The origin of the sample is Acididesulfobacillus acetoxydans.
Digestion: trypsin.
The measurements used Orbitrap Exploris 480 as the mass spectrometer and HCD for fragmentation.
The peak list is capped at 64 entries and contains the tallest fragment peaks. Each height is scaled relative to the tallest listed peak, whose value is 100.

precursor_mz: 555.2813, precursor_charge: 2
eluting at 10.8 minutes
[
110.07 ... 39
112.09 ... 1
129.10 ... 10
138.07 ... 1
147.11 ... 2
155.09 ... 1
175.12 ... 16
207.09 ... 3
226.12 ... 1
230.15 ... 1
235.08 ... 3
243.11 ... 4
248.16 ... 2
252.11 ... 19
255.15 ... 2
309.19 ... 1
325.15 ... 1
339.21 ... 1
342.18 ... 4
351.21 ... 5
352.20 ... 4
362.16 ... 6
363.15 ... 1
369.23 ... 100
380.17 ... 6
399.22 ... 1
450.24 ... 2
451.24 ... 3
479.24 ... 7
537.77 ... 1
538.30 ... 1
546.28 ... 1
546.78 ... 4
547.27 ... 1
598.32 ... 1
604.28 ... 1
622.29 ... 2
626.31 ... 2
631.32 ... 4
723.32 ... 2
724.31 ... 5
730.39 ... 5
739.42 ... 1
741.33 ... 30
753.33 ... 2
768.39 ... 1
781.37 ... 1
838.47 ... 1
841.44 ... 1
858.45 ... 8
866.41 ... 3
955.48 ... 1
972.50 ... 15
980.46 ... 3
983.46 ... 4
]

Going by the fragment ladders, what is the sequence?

Neutral mass 1108.548 Da (precursor m/z 555.2813, 2+).

y series | from C-terminus | start H2O + H+ (19.018):
y1 175.12: +156.10 = R
y3 369.23: +194.11 = perhaps P + P
y5 631.32: +262.09 = a gap, perhaps D + F, or M + M
y6 730.39: +99.07 = V
y7 858.45: +128.06 = Q
y8 972.50: +114.05 = N
Mass difference, last y ion to MH+: 137.06 = H

The b series is read from the N-terminus and starts from a proton (1.007):
b2 252.11: +251.10 = a gap, perhaps H + N
b3 380.17: +128.06 = Q
b4 479.24: +99.07 = V
b5 626.31: +147.07 = F
b6 741.33: +115.02 = D
Whole peptide (MH+, less water) minus the last b ion: 350.21 = an unread stretch

Reading, N- to C-terminus: HNQVFD{194.11}R (unresolved stretches are given as masses).

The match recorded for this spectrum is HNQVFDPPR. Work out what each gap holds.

The gap of 194.11 is PP, calculated 194.106.
Calculated mass 1108.541 Da; observed 1108.548 Da.

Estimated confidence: 99%
Labelled peaks:
  110.07 imm. H
  112.09 imm. R-NH3
  175.12 y1
  235.08 b2-NH3
  243.11 int NQ
  252.11 b2
  255.15 y2-NH3
  342.18 int NQV
  351.21 y3-H2O
  352.20 y3-NH3
  362.16 b3-H2O
  363.15 b3-NH3
  369.23 y3
  380.17 b3
  451.24 a4
  479.24 b4
  546.28 p-H2O^2+
  598.32 a5
  626.31 b5
  631.32 y5
  723.32 b6-H2O
  724.31 b6-NH3
  730.39 y6
  741.33 b6
  858.45 y7
  972.50 y8